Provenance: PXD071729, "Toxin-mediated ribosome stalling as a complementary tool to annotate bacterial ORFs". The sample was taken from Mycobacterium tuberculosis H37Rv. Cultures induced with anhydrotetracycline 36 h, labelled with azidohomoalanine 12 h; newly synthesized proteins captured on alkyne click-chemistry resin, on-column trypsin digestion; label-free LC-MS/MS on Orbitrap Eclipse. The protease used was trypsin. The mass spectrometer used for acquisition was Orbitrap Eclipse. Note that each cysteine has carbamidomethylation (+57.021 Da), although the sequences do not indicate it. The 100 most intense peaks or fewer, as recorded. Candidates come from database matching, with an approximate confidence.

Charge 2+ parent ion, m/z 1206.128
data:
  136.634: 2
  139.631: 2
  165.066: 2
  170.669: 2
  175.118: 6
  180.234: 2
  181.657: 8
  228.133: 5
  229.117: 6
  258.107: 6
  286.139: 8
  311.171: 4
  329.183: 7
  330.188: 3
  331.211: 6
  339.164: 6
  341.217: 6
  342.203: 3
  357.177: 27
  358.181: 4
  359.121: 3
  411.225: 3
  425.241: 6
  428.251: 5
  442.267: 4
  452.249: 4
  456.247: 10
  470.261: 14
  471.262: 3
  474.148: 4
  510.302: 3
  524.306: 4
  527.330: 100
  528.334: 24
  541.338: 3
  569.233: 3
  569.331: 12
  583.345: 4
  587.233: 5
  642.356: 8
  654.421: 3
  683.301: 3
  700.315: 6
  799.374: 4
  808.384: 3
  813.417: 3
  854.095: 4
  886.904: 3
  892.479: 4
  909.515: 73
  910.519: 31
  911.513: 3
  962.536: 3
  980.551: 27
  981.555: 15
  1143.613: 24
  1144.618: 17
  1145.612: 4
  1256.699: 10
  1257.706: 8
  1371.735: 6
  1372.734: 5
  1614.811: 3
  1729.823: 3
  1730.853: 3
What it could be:
1. VEGAVLLDDQDIYAPGIDPVGVR (near certain, 99%)
Chemical formula: C107H171N27O36 | Share of listed intensity explained: 83% | Cleavages seen: 16 of 22 | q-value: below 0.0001 | Protein match: Phosphate import ATP-binding protein PstB 1 (pstB1, P9WQL1) | Location: 62-84 | Protein's organism: Mycobacterium tuberculosis | Residues the ladder does not order: V1-E2, D9-Q10, P15-I17, P19-V20, G21-V22
Interpreted peaks: [(175.118, "y1"), (228.133, "int. GAV"), (229.117, "b2"), (258.107, "int. EGA"), (286.139, "b3"), (329.183, "a4"), (330.188, "a4 iso1"), (331.211, "y3"), (339.164, "b4-H2O"), (341.217, "int. GAVL"), (342.203, "int. LLD"), (357.177, "b4"), (358.181, "b4 iso1"), (359.121, "int. DDQ"), (425.241, "int. IDPV"), (428.251, "a5"), (456.247, "b5"), (474.148, "int. DDQD"), (510.302, "y5-NH3"), (527.330, "y5"), (528.334, "y5 iso1"), (541.338, "a6"), (569.331, "b6"), (642.356, "y6"), (909.515, "y9"), (910.519, "y9 iso1"), (962.536, "y10-H2O"), (980.551, "y10"), (981.555, "y10 iso1"), (1143.613, "y11"), (1144.618, "y11 iso1"), (1145.612, "y11 iso2"), (1256.699, "y12"), (1257.706, "y12 iso1"), (1371.735, "y13"), (1372.734, "y13 iso1"), (1614.811, "y15"), (1729.823, "y16")]